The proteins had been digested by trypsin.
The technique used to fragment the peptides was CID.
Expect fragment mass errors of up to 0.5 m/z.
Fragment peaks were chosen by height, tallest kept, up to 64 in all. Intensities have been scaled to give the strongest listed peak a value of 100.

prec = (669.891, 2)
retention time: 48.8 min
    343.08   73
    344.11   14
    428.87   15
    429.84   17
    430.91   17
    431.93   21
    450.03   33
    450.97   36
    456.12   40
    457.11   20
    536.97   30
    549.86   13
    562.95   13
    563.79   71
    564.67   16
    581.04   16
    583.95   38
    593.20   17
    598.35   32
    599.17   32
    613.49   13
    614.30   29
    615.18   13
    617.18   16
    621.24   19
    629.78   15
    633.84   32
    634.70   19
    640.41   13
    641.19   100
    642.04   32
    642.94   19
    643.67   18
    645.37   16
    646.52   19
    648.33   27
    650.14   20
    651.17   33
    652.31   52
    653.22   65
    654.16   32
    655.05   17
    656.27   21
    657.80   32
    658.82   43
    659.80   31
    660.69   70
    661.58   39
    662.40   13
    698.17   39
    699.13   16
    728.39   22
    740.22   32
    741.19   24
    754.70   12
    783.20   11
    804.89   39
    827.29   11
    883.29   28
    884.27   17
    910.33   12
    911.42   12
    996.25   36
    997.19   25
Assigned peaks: y3 (343.08) | y4 (456.12) | y11^2+ (563.79) | y6 (641.19) | y6 isotope (642.04) | prec-18^2+ (660.69) | b7 (698.17) | b7 isotope (699.13) | y7 (740.22) | b9 (883.29) | b9 isotope (884.27) | y9 (910.33) | b10 (996.25) | b10 isotope (997.19)
Ranked matches:
1) LVSEGLVGQLPAR - almost certain, 99%
Modified residues: none; Monoisotopic mass: 1337.7667 Da; Share of listed intensity explained: 33%; Residues the ladder does not order: L1-V2, S3-E4, G5-L6, G8-Q9, P11-R13